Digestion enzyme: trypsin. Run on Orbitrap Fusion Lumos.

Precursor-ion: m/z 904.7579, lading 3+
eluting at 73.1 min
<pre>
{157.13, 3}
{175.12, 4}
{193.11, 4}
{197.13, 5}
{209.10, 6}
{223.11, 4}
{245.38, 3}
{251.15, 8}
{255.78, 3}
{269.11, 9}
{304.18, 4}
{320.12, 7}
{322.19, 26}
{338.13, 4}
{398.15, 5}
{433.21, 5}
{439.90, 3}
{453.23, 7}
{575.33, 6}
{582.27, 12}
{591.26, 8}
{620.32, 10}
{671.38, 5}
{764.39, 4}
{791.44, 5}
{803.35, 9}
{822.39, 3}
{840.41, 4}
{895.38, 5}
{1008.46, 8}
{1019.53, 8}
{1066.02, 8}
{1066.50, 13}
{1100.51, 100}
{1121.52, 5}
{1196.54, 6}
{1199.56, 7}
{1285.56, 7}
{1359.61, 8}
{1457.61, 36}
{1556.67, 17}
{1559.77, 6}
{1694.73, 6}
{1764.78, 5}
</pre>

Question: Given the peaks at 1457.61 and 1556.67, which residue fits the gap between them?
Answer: A difference of 99.06 is observed; it matches valine (V), residue mass 99.07.

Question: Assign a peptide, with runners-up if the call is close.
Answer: LAHMEPVVAAHVGDNYLC(cam)DYQGPR
Reliability: 99%

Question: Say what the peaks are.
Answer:
157.13,a2
175.12,y1
304.18,b3-H2O
322.19,b3
398.15,int. HME
453.23,b4
575.33,int. PVVAAH
582.27,b5
620.32,y5
895.38,y7
1008.46,y8
1019.53,b10
1121.52,y20-H2O 2+
1285.56,y10
1457.61,y12
1556.67,y13
1764.78,y15
Looks chimeric with: SYSLC(cam)VPVTPDAGC(cam)GAR (2+, m/z 905.41): b3 338.13, y6 591.26, y8 803.35, y11 1100.51, y13 1359.61